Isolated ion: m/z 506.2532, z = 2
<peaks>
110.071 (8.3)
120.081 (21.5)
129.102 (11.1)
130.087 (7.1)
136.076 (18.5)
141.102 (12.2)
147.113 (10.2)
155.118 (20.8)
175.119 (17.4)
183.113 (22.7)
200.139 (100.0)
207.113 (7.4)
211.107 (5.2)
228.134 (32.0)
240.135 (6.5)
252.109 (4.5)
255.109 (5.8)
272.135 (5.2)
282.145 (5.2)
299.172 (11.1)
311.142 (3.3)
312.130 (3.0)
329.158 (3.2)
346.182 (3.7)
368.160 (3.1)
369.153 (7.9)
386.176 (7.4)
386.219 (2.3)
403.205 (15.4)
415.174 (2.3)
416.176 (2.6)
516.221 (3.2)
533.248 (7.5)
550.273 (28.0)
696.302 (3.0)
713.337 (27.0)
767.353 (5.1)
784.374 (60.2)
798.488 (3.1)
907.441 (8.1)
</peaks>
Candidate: NIAYFGGNR
Est. probability: 99%
Calculated monoisotopic mass: 1010.4934 Da | Error: -1.5 ppm | Share of listed intensity explained: 71% | Backbone bonds with an ion: 6 of 8 | From protein: Pyrethroid hydrolase Ces2a (Ces2a, Q8QZR3) | Protein positions: 210-218 | Protein's organism: Mus musculus | Stretches of unproven order: N1-I2, G7-N8
Explained peaks: 120.081 imm. F, 136.076 imm. Y, 175.119 y1, 200.139 a2, 211.107 b2-NH3, 228.134 b2, 272.135 y2-NH3, 282.145 b3-NH3, 299.172 b3, 311.142 internal-YF, 329.158 y3-NH3, 346.182 y3, 368.160 internal-YFG, 386.176 y4-NH3, 403.205 y4, 533.248 y5-NH3, 550.273 y5, 713.337 y6, 767.353 y7-NH3, 784.374 y7

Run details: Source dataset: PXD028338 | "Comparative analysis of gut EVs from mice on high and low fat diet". Sample source (organism): Mus musculus. Experimental condition: material: small intestine-derived extracellular vesicles; treatment: high-fat diet; extract: ultracentrifugation and sucrose cushion EV pellet. Digestion was done with trypsin. The instrument used was Q Exactive HF.